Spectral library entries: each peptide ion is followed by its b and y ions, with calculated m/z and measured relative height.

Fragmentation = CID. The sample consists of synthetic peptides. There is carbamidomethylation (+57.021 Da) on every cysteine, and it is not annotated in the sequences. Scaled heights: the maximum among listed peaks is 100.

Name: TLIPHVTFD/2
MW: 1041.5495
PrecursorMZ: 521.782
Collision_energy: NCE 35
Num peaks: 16
215.139 44 b2
281.113 7 y2
328.223 19 b3
382.161 4 y3
414.716 13 y7++
425.276 2 b4
455.263 13 b8++
471.258 3 y8++
481.229 2 y4
562.335 2 b5
618.288 5 y5
661.403 9 b6
715.341 100 y6
762.451 11 b7
828.425 87 y7
909.519 8 b8

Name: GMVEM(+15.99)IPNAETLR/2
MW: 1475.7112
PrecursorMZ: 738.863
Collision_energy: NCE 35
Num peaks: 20
288.203 2 y2
389.251 5 y3
417.180 1 b4
457.259 2 y8++
518.293 6 y4
564.216 6 b5
589.330 3 y5
644.832 10 y11++
677.300 46 b6
703.373 4 y6
710.352 9 y12++
774.352 2 b7
800.426 100 y7
888.395 1 b8
913.510 14 y8
959.432 4 b9
1060.546 9 y9
1088.475 4 b10
1189.588 6 y10
1302.607 3 b12

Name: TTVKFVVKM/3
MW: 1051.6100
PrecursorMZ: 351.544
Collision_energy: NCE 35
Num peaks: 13
150.058 2 y1
203.103 21 b2
238.649 2 y4++
312.183 9 y5++
338.705 4 b6++
376.230 4 y6++
377.222 19 y3
425.765 100 y7++
430.266 4 b4
452.287 4 b8++
476.290 32 y4
577.334 2 b5
623.359 4 y5

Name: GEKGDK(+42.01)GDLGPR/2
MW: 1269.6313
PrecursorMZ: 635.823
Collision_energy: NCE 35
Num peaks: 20
272.172 3 y2
315.166 2 b3
329.193 10 y3
372.188 3 b4
442.277 100 y4
471.730 2 b9++
487.215 19 b5
542.791 93 y10++
557.304 5 y5
607.312 3 y11++
614.326 25 y6
657.320 10 b6
714.342 2 b7
784.431 40 y7
829.369 60 b8
899.458 14 y8
942.453 6 b9
956.480 83 y9
999.474 3 b10
1084.575 4 y10

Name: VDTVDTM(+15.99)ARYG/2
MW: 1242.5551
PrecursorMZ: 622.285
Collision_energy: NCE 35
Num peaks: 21
215.103 5 b2
239.103 21 y2
316.150 10 b3
395.204 14 y3
415.219 5 b4
466.241 21 y4
503.237 21 b9++
515.237 24 y9++
530.246 14 b5
572.751 17 y10++
584.769 76 b10++
613.276 100 y5
631.293 2 b6
714.324 17 y6
778.329 7 b7
829.351 60 y7
849.366 5 b8
928.419 14 y8
1005.467 33 b9
1029.467 12 y9
1144.494 2 y10

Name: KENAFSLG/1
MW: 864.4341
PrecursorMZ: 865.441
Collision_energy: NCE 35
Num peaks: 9
258.145 3 b2
372.188 3 b3
423.224 2 y4
443.225 7 b4
590.293 38 b5
608.304 8 y6
677.325 25 b6
737.346 4 y7
790.409 100 b7

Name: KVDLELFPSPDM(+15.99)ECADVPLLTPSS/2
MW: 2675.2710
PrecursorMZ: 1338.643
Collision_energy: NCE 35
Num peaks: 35
391.182 5 y4
456.282 2 b4
504.266 2 y5
585.324 7 b5
698.408 32 b6
714.403 64 y7
813.472 12 y8
845.477 100 b7
928.499 3 y9
932.411 3 b16++
942.529 7 b8
981.945 4 b17++
999.536 5 y10
1029.562 28 b9
1030.471 16 b18++
1087.013 9 b19++
1126.614 2 b10
1143.555 35 b20++
1159.566 2 y11
1194.079 79 b21++
1241.641 11 b11
1242.605 8 b22++
1286.121 7 b23++
1288.609 2 y12
1388.677 2 b12
1435.644 4 y13
1517.719 4 b13
1647.724 16 y15
1677.750 3 b14
1734.756 3 y16
1748.787 5 b15
1831.809 67 y17
1863.814 13 b16
1962.882 96 b17
1978.877 17 y18

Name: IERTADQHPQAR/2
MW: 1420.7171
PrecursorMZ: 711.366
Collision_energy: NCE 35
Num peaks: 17
399.235 3 b3
471.267 12 y4
571.320 3 b5
588.791 2 b10++
590.302 16 y10++
608.326 5 y5
624.310 5 b11++
654.824 3 y11++
686.347 100 b6
736.385 55 y6
814.405 7 b7
851.412 2 y7
922.449 3 y8
951.464 11 b8
1023.497 5 y9
1176.576 1 b10
1247.613 4 b11

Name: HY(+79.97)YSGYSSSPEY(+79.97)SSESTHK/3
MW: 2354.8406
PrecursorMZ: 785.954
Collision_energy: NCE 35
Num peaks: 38
301.151 1 y5++
381.096 3 b2
385.219 1 y3
426.142 3 b6++
469.658 9 b7++
472.251 6 y4
509.698 3 y8++
513.174 2 b8++
544.159 2 b3
556.690 1 b9++
574.219 3 y9++
601.294 4 y5
605.216 6 b10++
622.745 100 y10++
666.261 18 y11++
669.737 2 b11++
688.326 11 y6
709.777 5 y12++
753.293 20 y13++
775.358 9 y7
834.825 2 y14++
851.276 18 b6
863.336 1 y15++
906.852 1 y16++
938.308 7 b7
942.806 2 b15++
986.322 1 b16++
988.383 7 y17++
1018.388 8 y8
1025.340 4 b8
1036.845 2 b17++
1105.375 1 b18++
1109.898 4 y18++
1112.372 11 b9
1147.430 3 y9
1244.483 20 y10
1331.515 3 y11
1338.467 2 b11

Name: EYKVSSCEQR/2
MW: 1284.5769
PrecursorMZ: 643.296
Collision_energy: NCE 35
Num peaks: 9
303.178 15 y2
497.243 40 y8++
520.277 20 b4
578.774 60 y9++
592.251 5 y4
679.283 15 y5
766.315 100 y6
865.383 55 y7
983.414 5 b8

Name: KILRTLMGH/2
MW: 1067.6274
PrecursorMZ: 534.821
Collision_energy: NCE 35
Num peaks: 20
156.077 26 y1
213.098 35 y2
242.186 5 b2
344.139 20 y3
355.270 5 b3
357.689 2 y6++
363.255 2 b6++
414.231 16 y7++
428.775 7 b7++
457.223 21 y4
470.773 53 y8++
511.371 20 b4
558.270 12 y5
612.419 6 b5
714.372 20 y6
725.503 42 b6
827.456 74 y7
856.544 67 b7
913.565 100 b8
940.540 31 y8

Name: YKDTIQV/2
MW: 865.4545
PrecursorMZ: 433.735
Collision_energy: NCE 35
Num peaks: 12
246.145 19 y2
292.166 15 b2
311.166 2 b5++
352.203 18 y6++
359.229 5 y3
375.195 100 b6++
407.193 4 b3
508.240 4 b4
575.304 12 y5
621.324 44 b5
703.398 3 y6
749.383 66 b6